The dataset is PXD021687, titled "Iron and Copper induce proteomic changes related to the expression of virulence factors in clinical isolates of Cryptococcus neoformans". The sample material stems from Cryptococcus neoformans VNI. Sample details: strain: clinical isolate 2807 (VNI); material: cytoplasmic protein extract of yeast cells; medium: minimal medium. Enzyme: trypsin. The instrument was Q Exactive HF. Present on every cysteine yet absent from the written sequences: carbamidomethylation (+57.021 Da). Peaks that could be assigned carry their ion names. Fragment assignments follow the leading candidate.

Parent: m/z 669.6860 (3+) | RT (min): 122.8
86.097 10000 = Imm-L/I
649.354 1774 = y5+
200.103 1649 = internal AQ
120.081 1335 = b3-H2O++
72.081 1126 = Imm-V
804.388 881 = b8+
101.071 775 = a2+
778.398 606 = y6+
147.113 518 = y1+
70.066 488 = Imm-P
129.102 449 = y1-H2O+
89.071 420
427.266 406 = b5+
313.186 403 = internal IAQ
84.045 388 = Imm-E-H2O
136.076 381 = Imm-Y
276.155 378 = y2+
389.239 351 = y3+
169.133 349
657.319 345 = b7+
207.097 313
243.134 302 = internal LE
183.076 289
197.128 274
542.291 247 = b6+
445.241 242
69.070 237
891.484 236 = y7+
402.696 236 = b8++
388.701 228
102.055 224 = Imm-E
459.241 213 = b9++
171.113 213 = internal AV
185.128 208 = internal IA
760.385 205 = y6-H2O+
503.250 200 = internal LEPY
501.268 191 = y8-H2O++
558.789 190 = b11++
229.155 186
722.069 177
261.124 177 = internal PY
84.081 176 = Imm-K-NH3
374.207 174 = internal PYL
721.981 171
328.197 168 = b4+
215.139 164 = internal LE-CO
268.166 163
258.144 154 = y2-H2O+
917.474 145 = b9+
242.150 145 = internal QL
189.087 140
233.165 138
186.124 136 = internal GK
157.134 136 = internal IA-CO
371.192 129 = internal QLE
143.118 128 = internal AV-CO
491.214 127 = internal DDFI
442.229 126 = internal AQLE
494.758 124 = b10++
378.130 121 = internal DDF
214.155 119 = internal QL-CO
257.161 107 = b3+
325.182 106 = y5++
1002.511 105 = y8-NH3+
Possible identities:
1. AGKAVDDFIAQLEPYLEK (99%)
Theoretical neutral mass: 2006.0361 Da
Error: +0.1 ppm
Matched intensity: 89%
Cleavages seen: 14 of 17
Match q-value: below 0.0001